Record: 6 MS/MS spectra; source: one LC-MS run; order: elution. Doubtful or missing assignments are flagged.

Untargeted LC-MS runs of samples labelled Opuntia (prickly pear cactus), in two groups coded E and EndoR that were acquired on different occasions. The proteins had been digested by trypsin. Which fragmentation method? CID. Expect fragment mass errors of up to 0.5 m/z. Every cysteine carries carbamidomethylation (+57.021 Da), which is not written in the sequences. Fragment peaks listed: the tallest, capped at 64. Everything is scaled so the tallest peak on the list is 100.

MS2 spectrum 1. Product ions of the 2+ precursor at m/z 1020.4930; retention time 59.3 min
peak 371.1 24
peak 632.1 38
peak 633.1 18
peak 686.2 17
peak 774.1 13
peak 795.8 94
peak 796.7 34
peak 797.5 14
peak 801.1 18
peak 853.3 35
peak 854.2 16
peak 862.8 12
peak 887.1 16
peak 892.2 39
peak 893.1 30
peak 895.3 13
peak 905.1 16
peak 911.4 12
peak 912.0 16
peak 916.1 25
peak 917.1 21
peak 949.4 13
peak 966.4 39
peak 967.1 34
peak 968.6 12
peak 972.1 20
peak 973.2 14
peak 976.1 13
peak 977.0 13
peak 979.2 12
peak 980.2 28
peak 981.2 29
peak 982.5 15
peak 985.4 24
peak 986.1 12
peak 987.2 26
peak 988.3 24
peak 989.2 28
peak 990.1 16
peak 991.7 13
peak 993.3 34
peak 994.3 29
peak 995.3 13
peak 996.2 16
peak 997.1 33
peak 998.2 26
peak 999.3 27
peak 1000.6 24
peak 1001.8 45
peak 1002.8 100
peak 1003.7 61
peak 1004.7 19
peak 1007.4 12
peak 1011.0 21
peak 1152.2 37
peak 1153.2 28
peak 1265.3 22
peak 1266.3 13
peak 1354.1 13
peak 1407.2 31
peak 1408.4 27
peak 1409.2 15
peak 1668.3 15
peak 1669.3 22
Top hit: AFDDPDIIHVDDTVDPVR at M+1 (confidence 99%)
Monoisotopic mass: 2037.9643 Da | Bond coverage: 6 of 17 | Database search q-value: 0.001 | Order not shown by the fragments: A1-D3, P5-I7, H9-D12, T13-D15, P16-R18
Fragment annotation:
m/z 371.1: y3+
m/z 686.2: y6+
m/z 774.1: b7+
m/z 795.8: y14++
m/z 853.3: y15++
m/z 1011.0: p-H2O++
m/z 1152.2: y10+
m/z 1153.2: y10+ isotope

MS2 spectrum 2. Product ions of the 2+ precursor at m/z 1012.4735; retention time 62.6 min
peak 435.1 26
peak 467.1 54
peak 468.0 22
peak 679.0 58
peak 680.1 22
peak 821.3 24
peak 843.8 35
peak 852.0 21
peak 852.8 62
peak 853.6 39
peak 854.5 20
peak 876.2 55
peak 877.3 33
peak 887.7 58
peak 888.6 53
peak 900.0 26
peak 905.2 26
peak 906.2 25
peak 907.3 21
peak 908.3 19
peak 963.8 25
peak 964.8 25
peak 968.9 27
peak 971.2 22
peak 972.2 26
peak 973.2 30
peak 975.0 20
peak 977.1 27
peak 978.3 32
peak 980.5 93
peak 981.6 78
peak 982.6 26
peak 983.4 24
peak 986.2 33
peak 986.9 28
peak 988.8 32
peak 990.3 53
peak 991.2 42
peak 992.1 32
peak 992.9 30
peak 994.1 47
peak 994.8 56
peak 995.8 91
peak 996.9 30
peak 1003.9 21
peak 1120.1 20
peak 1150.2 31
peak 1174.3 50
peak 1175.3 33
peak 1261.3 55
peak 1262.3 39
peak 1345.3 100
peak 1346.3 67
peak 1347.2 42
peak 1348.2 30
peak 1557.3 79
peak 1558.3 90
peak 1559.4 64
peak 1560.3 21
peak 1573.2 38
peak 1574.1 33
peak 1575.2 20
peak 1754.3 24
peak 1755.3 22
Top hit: no reliable match

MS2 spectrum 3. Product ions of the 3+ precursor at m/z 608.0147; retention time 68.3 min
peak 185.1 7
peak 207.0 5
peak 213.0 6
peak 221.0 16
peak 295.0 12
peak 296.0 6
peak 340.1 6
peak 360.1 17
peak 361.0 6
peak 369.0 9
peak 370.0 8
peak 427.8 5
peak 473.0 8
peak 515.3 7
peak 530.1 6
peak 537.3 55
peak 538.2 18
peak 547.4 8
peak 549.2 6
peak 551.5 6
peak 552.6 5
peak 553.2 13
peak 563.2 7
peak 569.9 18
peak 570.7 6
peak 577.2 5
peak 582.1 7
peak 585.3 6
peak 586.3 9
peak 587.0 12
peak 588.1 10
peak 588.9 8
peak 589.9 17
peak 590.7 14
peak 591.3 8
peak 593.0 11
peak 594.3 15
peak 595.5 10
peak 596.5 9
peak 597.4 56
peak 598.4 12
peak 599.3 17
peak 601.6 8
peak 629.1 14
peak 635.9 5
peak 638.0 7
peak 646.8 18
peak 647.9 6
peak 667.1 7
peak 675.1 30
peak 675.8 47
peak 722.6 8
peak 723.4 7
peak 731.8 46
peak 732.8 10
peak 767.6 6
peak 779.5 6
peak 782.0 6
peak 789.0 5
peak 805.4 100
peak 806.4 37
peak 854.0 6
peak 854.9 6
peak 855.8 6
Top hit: LVM[Oxidation]LGVPNKPLELHVF (confidence 99%)
Monoisotopic mass: 1821.0223 Da | Bond coverage: 9 of 15 | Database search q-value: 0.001 | Order not shown by the fragments: L1-V2, P7-L11, L13-H14
Fragment annotation:
m/z 185.1: a2+
m/z 213.0: b2+
m/z 360.1: b3+
m/z 361.0: b3+ isotope
m/z 515.3: y4+
m/z 537.3: y14+++
m/z 553.2: b15+++
m/z 589.9: b11++
m/z 597.4: y10++
m/z 646.8: y11++
m/z 675.8: y12++
m/z 731.8: y13++
m/z 779.5: b14++
m/z 805.4: y14++

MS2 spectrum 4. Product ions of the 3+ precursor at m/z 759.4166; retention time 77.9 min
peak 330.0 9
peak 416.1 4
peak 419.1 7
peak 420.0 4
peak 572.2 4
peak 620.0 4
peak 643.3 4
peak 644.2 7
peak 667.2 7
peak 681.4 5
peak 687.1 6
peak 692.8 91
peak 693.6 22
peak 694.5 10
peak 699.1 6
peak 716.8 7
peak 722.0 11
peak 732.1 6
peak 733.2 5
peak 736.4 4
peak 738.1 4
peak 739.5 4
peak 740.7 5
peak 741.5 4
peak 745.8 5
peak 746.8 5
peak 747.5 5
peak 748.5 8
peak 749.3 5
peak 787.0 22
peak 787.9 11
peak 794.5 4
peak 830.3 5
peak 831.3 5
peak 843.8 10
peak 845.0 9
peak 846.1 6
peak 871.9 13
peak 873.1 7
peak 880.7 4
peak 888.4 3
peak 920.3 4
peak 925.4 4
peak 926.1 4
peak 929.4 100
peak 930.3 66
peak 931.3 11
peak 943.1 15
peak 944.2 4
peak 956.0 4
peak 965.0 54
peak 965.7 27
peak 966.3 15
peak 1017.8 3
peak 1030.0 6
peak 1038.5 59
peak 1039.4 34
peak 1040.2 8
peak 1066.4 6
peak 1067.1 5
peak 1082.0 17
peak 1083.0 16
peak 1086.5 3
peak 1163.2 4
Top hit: LSFAN[Deamidated]GLWVDQTLPLKPTFK (confidence 98%)
Monoisotopic mass: 2275.2253 Da | Bond coverage: 7 of 19 | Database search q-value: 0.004 | Order not shown by the fragments: W8-K20
Fragment annotation:
m/z 330.0: b3-H2O+
m/z 419.1: b4+
m/z 692.8: y18+++
m/z 722.0: y19+++
m/z 787.0: y13++
m/z 843.8: y14++
m/z 871.9: y15++
m/z 929.4: y16++
m/z 965.0: y17++
m/z 1038.5: y18++
m/z 1082.0: y19++
m/z 1086.5: b10-H2O+

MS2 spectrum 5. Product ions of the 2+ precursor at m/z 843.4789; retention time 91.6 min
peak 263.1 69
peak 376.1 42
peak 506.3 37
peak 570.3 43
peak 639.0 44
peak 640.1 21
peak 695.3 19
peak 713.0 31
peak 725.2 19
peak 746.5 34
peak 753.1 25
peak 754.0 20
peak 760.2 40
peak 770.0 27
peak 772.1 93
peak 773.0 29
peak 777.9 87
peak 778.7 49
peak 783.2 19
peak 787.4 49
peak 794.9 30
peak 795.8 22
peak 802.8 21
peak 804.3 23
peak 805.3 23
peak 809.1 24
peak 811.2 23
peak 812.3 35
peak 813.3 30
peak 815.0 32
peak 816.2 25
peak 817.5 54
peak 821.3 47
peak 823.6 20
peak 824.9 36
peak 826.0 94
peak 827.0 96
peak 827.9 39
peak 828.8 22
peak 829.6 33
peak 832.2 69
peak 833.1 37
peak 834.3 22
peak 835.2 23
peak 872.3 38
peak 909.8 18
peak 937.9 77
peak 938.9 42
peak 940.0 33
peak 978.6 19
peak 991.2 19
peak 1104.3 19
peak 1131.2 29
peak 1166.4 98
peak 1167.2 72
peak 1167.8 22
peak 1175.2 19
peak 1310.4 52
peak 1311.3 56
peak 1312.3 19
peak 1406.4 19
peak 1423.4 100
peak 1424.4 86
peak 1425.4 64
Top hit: not identified

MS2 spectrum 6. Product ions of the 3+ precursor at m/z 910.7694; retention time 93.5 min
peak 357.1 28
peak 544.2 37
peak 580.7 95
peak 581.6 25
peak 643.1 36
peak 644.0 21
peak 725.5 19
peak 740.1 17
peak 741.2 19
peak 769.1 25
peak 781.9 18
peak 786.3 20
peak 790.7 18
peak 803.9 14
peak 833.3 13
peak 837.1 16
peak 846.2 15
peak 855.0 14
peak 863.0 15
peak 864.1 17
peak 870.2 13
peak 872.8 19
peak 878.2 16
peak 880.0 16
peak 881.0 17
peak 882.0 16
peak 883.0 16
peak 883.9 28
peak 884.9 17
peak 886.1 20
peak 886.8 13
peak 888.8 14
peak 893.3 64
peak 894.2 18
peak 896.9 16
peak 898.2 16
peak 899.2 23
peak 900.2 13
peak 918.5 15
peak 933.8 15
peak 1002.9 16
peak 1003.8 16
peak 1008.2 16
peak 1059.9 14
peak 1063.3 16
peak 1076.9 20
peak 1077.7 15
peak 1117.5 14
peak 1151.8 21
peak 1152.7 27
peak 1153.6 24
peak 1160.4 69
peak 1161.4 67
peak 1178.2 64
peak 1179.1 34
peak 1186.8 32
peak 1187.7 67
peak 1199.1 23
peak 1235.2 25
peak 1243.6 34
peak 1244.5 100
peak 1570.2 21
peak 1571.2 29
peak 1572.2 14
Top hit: EYN[Deamidated]GIFWQEECIPFFQNVALPK (confidence 75%)
Fragment annotation:
m/z 357.1: y3+
m/z 580.7: y10++
m/z 769.1: y7+
m/z 781.9: y13++
m/z 846.2: y14++
m/z 898.2: y8-H2O+
m/z 1003.8: y16++
m/z 1063.3: y9+
m/z 1076.9: y17++
m/z 1151.8: b18++
m/z 1160.4: y10+
m/z 1178.2: b19-H2O++
m/z 1187.7: b19++
m/z 1244.5: b20++